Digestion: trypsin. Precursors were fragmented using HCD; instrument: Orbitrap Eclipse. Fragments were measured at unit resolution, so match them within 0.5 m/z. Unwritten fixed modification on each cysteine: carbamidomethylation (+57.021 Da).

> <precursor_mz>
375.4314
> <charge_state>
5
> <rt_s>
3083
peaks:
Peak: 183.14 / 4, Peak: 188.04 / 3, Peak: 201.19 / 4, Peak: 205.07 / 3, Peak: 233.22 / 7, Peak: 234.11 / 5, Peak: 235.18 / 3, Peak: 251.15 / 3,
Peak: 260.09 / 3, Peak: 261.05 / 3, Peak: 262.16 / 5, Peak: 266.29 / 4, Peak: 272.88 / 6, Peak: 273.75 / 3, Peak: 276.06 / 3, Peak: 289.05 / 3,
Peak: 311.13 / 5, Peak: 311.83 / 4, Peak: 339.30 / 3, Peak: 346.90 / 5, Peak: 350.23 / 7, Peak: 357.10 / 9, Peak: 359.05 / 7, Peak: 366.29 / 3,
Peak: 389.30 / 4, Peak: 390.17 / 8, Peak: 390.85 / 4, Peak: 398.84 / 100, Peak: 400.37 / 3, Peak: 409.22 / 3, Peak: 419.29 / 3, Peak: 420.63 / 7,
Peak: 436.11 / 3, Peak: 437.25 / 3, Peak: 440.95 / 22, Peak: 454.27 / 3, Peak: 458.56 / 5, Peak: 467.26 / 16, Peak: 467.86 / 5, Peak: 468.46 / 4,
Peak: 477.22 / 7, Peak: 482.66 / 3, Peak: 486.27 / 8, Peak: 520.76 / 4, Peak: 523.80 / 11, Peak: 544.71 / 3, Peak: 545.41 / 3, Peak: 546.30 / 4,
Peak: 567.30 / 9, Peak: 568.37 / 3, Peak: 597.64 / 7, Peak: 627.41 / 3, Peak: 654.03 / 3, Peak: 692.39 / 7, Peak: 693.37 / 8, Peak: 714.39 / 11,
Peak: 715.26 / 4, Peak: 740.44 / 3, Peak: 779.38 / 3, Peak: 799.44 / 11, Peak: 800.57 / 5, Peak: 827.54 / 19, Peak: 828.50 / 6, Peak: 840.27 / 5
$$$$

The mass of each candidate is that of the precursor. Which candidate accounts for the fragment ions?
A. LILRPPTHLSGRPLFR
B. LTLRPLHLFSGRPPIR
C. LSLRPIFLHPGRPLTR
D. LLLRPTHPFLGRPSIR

Candidate C. Matches among the b and y ions: 2 for A, 4 for B, 20 for C and 4 for D.

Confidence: confident
Interpreted peaks: y2 (276.06), y3 (389.30), y4 (486.27), y8^2+ (467.26), y9^2+ (523.80), b2 (201.19), b5 (567.30), b7 (827.54), y12-H2O^2+ (693.37), y10^3+ or y7^2+ (398.84), b14^2+ or a7 (799.44), b5 13C (568.37), b7 13C (828.50)